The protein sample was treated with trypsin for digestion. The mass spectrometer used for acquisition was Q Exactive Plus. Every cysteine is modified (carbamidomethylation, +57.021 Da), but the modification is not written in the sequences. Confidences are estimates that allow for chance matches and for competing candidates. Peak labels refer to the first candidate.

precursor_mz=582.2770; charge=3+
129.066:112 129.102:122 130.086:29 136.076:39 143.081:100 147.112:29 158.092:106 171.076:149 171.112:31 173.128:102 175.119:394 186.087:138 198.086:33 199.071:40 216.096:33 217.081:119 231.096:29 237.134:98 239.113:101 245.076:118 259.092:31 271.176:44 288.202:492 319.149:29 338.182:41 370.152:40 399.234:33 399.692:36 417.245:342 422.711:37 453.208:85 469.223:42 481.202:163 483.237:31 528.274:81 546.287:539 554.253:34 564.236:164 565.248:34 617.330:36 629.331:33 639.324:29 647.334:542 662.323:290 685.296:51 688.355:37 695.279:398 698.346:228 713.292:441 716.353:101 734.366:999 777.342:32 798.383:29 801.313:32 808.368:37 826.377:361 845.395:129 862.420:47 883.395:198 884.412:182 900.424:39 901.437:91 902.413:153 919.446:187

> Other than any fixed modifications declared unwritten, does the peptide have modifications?
Yes, as follows: deamidation on N1.

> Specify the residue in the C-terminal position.
Arginine, written R.

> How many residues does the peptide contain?
Peptide length = 15 residues.

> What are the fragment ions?
734.366 y6; 647.334 y5; 546.287 y4; 288.202 y2; 713.292 b6; 695.279 b6-18; 175.119 y1; 826.377 b7; 417.245 y3; 883.395 b8; 919.446 y8; 564.236 b5-18; 481.202 b4; 902.413 y8-17; 186.087 internal GQ; 845.395 y7-17; 217.081 a2; 245.076 b2; 158.092 y1-17; 239.113 internal HT; 716.353 y6-18; 237.134 internal VH; 901.437 y8-18; 453.208 a4; 528.274 y4-18; 685.296 a6; 862.420 y7; 271.176 y2-17; 469.223 internal VHTM; 338.182 internal VHT; 370.152 internal HTM; 808.368 b7-18; 422.711 y7-18^2; 216.096 internal QS; 399.234 y3-18; 198.086 internal QS-18; 777.342 b14-17^2; 483.237 internal HTML; 259.092 internal EE; 171.112 internal LG; 798.383 a7; 231.096 internal TE

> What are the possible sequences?
1) N(+0.98)EVHTMLGQSTEEIR: 0.99

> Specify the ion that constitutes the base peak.
For m/z 734.366, the assignment is y6: the last 6 residues (STEEIR), charge 1+.

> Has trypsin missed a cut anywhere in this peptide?
No site was missed.